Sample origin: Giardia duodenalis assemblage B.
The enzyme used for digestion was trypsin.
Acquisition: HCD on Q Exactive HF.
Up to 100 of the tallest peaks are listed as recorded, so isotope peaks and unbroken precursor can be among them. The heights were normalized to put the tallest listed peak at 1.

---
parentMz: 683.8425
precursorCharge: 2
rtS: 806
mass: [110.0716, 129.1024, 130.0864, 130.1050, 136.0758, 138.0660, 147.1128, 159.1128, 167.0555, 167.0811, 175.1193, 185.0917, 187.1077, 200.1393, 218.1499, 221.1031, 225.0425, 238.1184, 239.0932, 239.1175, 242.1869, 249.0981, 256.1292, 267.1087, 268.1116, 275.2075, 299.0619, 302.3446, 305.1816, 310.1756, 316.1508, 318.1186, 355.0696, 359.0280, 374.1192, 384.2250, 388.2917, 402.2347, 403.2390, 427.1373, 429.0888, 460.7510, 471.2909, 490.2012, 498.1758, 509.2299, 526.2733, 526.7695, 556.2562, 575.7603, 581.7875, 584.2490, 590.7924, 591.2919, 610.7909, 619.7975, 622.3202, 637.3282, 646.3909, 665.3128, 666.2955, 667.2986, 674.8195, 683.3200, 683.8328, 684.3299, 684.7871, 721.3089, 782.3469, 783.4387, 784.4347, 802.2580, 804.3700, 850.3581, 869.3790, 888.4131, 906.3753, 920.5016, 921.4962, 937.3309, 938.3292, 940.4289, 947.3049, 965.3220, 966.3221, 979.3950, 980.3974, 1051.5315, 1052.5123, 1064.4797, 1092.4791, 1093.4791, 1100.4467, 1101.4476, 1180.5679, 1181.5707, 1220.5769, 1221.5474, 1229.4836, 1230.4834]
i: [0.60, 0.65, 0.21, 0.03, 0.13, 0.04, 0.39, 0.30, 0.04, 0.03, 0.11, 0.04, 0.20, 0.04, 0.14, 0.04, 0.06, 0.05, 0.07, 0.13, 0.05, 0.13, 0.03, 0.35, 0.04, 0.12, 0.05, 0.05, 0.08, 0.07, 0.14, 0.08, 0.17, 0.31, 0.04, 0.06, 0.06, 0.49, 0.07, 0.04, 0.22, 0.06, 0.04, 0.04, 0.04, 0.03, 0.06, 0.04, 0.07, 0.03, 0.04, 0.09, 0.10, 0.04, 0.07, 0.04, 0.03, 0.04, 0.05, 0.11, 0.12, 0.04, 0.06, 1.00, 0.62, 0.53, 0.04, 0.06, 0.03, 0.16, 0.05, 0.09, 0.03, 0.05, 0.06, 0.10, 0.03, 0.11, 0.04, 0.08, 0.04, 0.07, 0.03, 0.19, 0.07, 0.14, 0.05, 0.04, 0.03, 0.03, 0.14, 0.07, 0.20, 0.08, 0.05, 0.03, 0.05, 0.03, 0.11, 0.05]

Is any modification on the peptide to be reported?
No reportable modification.

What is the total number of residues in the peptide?
The peptide is 11 residues long.

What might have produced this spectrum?
- SVEMHHEELKK	0.99

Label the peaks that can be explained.
y1 (147.1128), y2 (275.2075), y3 (388.2917), y6 (783.4387), y7 (920.5016), y7^2+ (460.7510), y8 (1051.5315), y8^2+ (526.2733), y9 (1180.5679), y9^2+ (590.7924), b2 (187.1077), b3 (316.1508), b5 (584.2490), b6 (721.3089), b7 (850.3581), b8 (979.3950), b8^2+ (490.2012), b9 (1092.4791), b10 (1220.5769), b10^2+ (610.7909), y1-18 (129.1024), y1-17 (130.0864), y9-18^2+ (581.7875), a2 (159.1128), a5 (556.2562), a9 (1064.4797), imm. H (110.0716), y1-18 isotope (130.1050), y9^2+ isotope (591.2919), b8 isotope (980.3974), b9 isotope (1093.4791), y9 isotope (1181.5707)
Probable second peptide in the scan: HEC[Carbamidomethyl]ASC[Carbamidomethyl]GYPSAK (2+, m/z 683.78): y2 (218.1499), b2 (267.1087), y3 (305.1816), y4 (402.2347), b3 (427.1373), b4 (498.1758), y6 (622.3202), y7 (782.3469), b7 (802.2580), y8 (869.3790), b8 (965.3220), y10 (1100.4467)